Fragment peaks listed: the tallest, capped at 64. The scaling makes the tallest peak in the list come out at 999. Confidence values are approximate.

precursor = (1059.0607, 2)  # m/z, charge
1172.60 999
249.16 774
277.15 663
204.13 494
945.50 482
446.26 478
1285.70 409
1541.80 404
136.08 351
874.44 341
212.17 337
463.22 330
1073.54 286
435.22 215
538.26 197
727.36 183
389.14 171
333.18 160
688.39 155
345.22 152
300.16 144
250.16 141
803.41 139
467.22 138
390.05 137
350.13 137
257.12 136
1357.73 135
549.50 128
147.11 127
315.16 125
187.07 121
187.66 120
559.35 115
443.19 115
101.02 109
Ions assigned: 147.11 -> y1 +K, 204.13 -> y2 +G, 333.18 -> y3 +E, 446.26 -> y4 +L, 559.35 -> y5 +I, 688.39 -> y6 +E, 803.41 -> y7 +D, 874.44 -> y8 +A, 1073.54 -> y10 +QA, 1172.60 -> y11 +V, 1285.70 -> y12 +I, 1541.80 -> y15 +GQA, 277.15 -> b2 +LY, 463.22 -> b4 +EG, 945.50 -> b9, 315.16 -> y3-H2O, 249.16 -> a2, 435.22 -> a4, 187.07 -> int. EG, 257.12 -> int. GQA, 350.13 -> int. YEG, 136.08 -> Imm-Y
Candidates: {"LYEGIGQAIVQAADEILEGK": "99%"}
Calculated monoisotopic mass: 2116.1052 Da | Matched intensity: 77% | Source protein: Aspartate ammonia-lyase (ansB, P26899) | Species: Bacillus subtilis | Order not fixed by the main ion series: L1-Y2, E3-G4, G6-A8, Q11-A12

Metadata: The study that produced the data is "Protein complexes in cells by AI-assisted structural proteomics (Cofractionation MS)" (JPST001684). Taxon: Bacillus subtilis subsp. subtilis str. 168. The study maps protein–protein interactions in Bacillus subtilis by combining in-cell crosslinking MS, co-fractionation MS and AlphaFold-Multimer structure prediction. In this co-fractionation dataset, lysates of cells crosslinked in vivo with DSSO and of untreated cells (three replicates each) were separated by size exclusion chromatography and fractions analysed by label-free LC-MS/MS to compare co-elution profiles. Conditions of this sample: strain: 168. Enzyme: trypsin. Analysis was carried out on Q Exactive.